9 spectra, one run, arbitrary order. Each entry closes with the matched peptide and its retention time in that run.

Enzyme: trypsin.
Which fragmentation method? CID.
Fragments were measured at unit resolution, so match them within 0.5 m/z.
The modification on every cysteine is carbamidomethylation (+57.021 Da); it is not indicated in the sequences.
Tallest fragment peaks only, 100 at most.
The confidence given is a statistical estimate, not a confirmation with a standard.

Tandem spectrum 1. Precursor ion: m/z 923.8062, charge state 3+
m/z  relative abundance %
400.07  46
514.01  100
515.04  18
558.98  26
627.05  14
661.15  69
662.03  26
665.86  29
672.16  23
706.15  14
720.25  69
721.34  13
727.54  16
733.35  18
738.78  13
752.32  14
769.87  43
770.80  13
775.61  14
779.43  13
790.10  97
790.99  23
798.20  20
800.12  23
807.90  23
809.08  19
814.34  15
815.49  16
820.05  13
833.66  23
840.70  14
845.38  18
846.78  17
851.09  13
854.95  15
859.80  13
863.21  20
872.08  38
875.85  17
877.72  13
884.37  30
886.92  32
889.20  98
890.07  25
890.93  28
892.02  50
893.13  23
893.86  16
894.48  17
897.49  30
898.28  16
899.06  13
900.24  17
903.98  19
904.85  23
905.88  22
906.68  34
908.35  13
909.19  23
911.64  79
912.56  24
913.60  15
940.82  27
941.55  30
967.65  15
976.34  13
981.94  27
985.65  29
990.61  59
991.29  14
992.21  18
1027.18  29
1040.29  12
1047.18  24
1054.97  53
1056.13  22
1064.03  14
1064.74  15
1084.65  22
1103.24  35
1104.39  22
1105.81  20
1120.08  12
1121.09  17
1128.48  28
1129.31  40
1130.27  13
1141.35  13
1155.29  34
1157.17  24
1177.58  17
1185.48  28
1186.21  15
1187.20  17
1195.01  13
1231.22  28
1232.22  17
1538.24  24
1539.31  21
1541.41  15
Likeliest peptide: EAMNILQNLQGNIVGADVVEFNPQR
P(correct): 0.99
Other candidates: none
Peak assignments: y_4 514.01 | y_7 889.20 | y_6 790.10 | b_13++ 720.25 | y_5 661.15 | b_19++ 990.61 | b_20++ 1054.97 | y_3 400.07 | b_14++ 769.87 | y_16++ 872.08 | y_9 1103.24 | b_10 1155.29 | b_9 1027.18 | y_12++ 665.86 | y_11 1231.22 | b_22++ 1185.48 | b_21++ 1128.48 | b_18++ 940.82 | y_5 isotope 662.03 | b_5 558.98 | y_7 isotope 890.07 | y_15++ 807.90 | b_6 672.16 | y_6 isotope 790.99 | b_16++ 833.66 | b_7 800.12 | y_9 isotope 1104.39 | b_15++ 798.20 | y_20++ 1105.81 | y_4 isotope 515.04 | y_11 isotope 1232.22 | y_14++ 779.43
Elution time: 84.5 minutes

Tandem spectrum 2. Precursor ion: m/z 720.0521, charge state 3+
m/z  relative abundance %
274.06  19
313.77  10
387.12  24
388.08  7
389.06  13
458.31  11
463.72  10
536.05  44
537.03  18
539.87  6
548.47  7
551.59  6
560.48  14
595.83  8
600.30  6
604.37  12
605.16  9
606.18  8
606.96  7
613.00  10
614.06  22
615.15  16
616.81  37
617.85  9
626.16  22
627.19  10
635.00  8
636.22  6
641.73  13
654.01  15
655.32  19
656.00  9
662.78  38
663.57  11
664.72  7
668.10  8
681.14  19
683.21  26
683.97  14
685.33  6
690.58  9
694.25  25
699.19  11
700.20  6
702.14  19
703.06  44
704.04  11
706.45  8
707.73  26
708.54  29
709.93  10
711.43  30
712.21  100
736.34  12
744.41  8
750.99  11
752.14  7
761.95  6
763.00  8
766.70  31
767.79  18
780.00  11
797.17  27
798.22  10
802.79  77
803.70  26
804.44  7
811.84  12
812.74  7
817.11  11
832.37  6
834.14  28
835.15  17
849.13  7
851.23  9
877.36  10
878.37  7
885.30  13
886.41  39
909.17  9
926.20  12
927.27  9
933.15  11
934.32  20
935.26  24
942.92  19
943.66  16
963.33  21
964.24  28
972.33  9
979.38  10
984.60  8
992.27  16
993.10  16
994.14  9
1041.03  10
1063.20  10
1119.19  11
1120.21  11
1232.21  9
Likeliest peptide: ITYVEDIVEGLENGPAALVR
P(correct): 0.99
Other candidates: none
Peak assignments: b_6-H2O 703.06 | b_17++ 886.41 | y_13++ 662.78 | b_11++ 616.81 | b_14++ 766.70 | b_7 834.14 | y_8 797.17 | y_7 683.21 | y_3 387.12 | y_6 626.16 | y_2 274.06 | b_18++ 942.92 | b_12++ 681.14 | b_7 isotope 835.15 | b_19++ 992.27 | y_9 926.20 | y_4 458.31 | b_6-H2O isotope 704.04 | b_8 933.15 | y_9++ 463.72 | y_6 isotope 627.19 | y_8 isotope 798.22 | y_18++ 972.33 | y_11++ 548.47 | y_3 isotope 388.08 | y_16-H2O++ 832.37
Elution time: 91.9 minutes

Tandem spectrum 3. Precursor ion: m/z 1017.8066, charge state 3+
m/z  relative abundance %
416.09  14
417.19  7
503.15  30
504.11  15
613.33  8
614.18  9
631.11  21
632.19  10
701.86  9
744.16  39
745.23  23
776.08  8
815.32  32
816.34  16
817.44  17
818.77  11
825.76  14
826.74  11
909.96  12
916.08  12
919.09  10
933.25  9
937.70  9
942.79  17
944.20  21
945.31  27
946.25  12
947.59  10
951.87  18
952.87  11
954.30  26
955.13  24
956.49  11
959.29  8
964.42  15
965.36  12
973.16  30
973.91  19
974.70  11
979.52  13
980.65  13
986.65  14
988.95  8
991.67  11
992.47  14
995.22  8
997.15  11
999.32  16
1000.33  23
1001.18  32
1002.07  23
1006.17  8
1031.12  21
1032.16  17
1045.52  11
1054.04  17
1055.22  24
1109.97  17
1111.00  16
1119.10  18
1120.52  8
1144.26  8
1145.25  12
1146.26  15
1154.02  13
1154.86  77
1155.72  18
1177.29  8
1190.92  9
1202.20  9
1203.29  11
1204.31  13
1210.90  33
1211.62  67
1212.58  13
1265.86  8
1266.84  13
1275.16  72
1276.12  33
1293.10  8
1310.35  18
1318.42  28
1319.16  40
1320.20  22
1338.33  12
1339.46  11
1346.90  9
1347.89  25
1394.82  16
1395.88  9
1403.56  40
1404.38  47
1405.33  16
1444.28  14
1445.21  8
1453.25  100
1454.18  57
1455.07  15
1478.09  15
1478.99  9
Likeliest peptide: HFDCAADYQNEAEVGEALSEAIQSGLVK
P(correct): 0.99
Other candidates: none
Peak assignments: b_27++ 1453.25 | b_21++ 1154.86 | b_23++ 1275.16 | b_12-H2O 1404.38 | b_26++ 1403.56 | y_7 744.16 | b_22++ or y_23++ 1210.90 | y_8 815.32 | y_5 503.15 | b_24++ 1318.42 | b_17++ 954.30 | y_7 isotope 745.23 | b_5 or y_6 631.11 | b_20++ 1119.10 | y_8 isotope 816.34 | b_12-H2O isotope 1405.33 | y_4 416.09 | b_14++ 825.76 | b_10-H2O 1204.31 | b_25++ 1346.90 | y_6-H2O 613.33 | b_23-H2O++ 1265.86
Elution time: 80.4 minutes

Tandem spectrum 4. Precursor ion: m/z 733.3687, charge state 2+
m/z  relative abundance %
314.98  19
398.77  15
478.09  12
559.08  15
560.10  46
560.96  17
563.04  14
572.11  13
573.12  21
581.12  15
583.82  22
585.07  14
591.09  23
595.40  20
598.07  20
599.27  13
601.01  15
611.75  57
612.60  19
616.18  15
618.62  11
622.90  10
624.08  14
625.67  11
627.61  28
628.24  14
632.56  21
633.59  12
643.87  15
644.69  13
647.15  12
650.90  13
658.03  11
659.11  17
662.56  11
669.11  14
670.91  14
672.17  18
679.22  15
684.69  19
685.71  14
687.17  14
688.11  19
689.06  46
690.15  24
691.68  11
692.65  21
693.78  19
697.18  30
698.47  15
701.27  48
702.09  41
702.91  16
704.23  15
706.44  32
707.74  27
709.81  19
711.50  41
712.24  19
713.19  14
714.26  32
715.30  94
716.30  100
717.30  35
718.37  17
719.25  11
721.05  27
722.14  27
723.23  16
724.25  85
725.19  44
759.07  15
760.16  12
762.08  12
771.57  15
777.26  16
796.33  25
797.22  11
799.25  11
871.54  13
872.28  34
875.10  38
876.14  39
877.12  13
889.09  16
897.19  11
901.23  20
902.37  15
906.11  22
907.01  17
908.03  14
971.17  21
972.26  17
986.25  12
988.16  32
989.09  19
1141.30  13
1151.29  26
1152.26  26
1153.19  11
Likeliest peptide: NSIYLWEPASGTK
P(correct): 0.99
Other candidates: none
Peak assignments: p-H2O++ 724.25 | y_6 560.10 | y_7 689.06 | y_8 875.10 | y_9 988.16 | y_10 1151.29 | y_7 isotope 690.15 | b_5 591.09 | b_7 906.11 | b_5-H2O 573.12 | b_3 314.98 | y_9 isotope 989.09 | y_6 isotope 560.96 | b_7 isotope 907.01 | a_5 563.04 | b_8-NH3 986.25 | b_4 478.09
Elution time: 54.2 minutes

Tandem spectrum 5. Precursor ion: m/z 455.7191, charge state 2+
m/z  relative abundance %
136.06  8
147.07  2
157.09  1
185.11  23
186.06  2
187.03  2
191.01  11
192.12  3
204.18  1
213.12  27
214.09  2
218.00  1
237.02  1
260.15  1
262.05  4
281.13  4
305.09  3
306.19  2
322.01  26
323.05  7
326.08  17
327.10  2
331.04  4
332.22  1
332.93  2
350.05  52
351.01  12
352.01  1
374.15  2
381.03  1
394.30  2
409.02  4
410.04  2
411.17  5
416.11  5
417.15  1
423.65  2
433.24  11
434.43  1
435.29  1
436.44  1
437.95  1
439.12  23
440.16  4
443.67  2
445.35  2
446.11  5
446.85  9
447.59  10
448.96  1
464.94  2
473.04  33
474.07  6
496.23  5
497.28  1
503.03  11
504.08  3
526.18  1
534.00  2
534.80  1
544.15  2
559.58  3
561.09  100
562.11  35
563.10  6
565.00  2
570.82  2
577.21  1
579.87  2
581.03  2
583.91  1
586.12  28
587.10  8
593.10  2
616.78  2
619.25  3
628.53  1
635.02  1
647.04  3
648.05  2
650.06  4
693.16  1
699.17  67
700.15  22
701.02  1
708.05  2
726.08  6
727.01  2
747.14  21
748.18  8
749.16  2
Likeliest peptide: YWDDLAK
P(correct): 0.95
Other candidates: none
Peak assignments: y_5 561.09 | b_2 350.05 | y_5 isotope 562.11 | a_2 322.01 | y_6 747.14 | b_2 isotope 351.01 | y_6 isotope 748.18 | y_4 446.11 | y_3 331.04 | y_5++ 281.13 | y_1 147.07
Elution time: 38.8 minutes

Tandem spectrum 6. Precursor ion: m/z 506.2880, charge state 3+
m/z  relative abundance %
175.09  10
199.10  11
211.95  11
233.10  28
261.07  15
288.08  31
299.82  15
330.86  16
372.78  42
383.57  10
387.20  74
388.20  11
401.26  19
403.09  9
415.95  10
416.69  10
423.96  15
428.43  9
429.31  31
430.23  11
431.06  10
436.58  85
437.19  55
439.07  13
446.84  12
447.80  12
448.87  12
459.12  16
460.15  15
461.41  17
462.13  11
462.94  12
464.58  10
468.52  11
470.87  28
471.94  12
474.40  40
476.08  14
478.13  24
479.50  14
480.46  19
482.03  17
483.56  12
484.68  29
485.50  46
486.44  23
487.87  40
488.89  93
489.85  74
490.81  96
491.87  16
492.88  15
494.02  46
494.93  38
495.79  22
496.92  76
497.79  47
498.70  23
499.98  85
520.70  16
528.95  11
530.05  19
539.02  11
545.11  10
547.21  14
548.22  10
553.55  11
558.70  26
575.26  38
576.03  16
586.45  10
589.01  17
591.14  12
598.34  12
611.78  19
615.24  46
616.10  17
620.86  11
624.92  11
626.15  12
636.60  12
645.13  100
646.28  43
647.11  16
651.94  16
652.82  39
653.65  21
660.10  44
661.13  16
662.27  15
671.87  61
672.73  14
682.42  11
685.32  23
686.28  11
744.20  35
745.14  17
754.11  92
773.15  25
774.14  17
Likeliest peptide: RFADVAIVDEIIR
P(correct): 0.99
Other candidates: none
Peak assignments: y_5 645.13 | b_8++ 436.58 | b_7++ 387.20 | b_12++ 671.87 | b_9++ 494.02 | b_11++ 615.24 | b_6 660.10 | y_5 isotope 646.28 | y_6++ 372.78 | y_6 744.20 | y_7++ 429.31 | y_2 288.08 | b_10++ 558.70 | b_7 773.15 | y_4 530.05 | b_5 589.01 | y_6 isotope 745.14 | b_6 isotope 661.13 | y_8++ 464.58
Elution time: 66.1 minutes

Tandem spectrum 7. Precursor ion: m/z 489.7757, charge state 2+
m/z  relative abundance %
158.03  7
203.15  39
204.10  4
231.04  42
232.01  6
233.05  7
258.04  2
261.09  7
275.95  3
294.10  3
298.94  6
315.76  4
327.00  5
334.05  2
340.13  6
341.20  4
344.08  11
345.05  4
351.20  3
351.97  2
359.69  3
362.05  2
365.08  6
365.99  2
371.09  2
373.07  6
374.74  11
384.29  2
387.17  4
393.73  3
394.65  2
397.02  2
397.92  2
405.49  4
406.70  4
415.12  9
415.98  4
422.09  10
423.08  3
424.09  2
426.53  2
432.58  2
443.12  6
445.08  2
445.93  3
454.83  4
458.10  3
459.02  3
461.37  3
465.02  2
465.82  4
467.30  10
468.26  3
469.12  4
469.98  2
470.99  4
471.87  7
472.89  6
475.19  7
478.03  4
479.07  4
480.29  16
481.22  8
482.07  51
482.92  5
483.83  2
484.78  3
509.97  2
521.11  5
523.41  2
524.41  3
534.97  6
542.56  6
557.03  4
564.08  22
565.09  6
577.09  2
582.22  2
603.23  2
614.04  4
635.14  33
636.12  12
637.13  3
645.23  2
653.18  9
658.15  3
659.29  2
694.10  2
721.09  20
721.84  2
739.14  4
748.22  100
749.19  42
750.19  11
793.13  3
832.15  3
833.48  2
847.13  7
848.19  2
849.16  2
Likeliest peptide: MVIAAAGAFK
P(correct): 0.99
Other candidates: none
Peak assignments: y_8 748.22 | y_8 isotope 749.19 | b_2 231.04 | a_2 203.15 | y_7 635.14 | y_6 564.08 | y_7 isotope 636.12 | y_8++ 374.74 | b_3 344.08 | y_4 422.09 | b_4 415.12 | y_6 isotope 565.09 | y_3 365.08 | a_4 387.17 | b_4 isotope 415.98 | y_4 isotope 423.08 | y_2 294.10 | y_3 isotope 365.99
Elution time: 43.9 minutes

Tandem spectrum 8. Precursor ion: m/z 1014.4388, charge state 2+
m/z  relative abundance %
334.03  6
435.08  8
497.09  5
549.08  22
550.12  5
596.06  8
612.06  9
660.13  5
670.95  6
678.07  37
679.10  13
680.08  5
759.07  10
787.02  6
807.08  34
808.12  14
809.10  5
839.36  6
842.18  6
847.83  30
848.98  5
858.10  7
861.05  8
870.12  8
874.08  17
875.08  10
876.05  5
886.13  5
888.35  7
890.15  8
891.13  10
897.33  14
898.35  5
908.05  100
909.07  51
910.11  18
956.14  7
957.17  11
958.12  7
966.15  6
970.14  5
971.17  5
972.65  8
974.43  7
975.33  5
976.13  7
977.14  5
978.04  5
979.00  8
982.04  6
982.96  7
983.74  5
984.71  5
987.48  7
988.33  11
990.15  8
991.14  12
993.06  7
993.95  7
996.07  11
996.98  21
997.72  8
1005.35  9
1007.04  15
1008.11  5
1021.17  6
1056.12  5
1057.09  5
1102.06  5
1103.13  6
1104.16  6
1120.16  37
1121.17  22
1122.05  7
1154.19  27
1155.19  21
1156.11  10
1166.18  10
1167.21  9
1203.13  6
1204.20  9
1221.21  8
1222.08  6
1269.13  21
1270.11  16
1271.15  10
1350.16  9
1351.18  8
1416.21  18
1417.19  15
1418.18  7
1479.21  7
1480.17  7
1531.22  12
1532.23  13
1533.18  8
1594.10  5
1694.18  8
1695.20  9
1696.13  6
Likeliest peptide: YAVYDFDFVTEENCQK
P(correct): 0.99
Other candidates: none
Peak assignments: y_7 908.05 | y_7 isotope 909.07 | b_9 1120.16 | y_5 678.07 | y_6 807.08 | y_13++ 847.83 | y_9 1154.19 | b_9 isotope 1121.17 | y_4 549.08 | y_10 1269.13 | y_9 isotope 1155.19 | y_11 1416.21 | b_7 874.08 | y_10 isotope 1270.11 | y_11 isotope 1417.19 | y_8 1007.04 | y_6 isotope 808.12 | y_14++ 897.33 | y_12 isotope 1532.23 | y_5 isotope 679.10 | y_12 1531.22 | b_6 759.07 | y_7-NH3 891.13 | b_7 isotope 875.08 | b_5 612.06 | p-H2O++ 1005.35 | b_11 1350.16 | b_10 1221.21 | y_3 435.08 | y_8-NH3 990.15 | y_7-H2O 890.15 | b_11 isotope 1351.18 | b_12 isotope 1480.17 | b_12 1479.21 | b_8 1021.17 | b_3 334.03 | b_10 isotope 1222.08 | b_10-H2O 1203.13 | b_9-H2O 1102.06 | y_4 isotope 550.12 | y_8 isotope 1008.11 | b_4 497.09
Elution time: 65.8 minutes

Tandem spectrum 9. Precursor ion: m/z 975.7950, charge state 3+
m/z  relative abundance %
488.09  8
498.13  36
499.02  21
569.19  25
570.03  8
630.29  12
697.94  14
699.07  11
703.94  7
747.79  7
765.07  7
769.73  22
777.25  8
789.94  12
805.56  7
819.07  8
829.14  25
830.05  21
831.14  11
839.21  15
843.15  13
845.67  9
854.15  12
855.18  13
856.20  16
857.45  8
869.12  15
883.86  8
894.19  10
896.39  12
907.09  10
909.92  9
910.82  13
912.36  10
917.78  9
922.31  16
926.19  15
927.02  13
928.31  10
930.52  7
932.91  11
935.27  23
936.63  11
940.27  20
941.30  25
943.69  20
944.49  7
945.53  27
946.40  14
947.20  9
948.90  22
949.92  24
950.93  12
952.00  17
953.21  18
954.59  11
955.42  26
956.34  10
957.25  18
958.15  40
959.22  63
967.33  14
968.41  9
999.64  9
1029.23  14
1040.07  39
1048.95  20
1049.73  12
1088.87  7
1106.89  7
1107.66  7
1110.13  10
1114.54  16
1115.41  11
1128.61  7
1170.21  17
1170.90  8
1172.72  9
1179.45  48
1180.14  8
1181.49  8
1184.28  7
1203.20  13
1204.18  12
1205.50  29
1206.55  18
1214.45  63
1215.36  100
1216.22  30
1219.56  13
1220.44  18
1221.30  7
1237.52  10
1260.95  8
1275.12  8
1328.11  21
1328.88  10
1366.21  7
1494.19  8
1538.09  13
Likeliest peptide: VAAASAAQCLHAPM(+15.99)VDTWTVMEAPEPR
P(correct): 0.99
Other candidates: none
Peak assignments: y_10 1215.36 | b_23++ 1214.45 | b_22++ 1179.45 | y_4 498.13 | y_10 isotope 1216.22 | y_7 829.14 | y_5 569.19 | b_18++ 948.90 | b_20++ or y_18++ 1048.95 | b_21++ 1114.54 | y_14++ 839.21 | y_9 1029.23 | y_8 928.31 | b_19++ 999.64 | y_5 isotope 570.03 | y_21+++ 819.07 | b_15++ 747.79 | b_16++ 805.56 | y_19++ 1128.61
Elution time: 61.2 minutes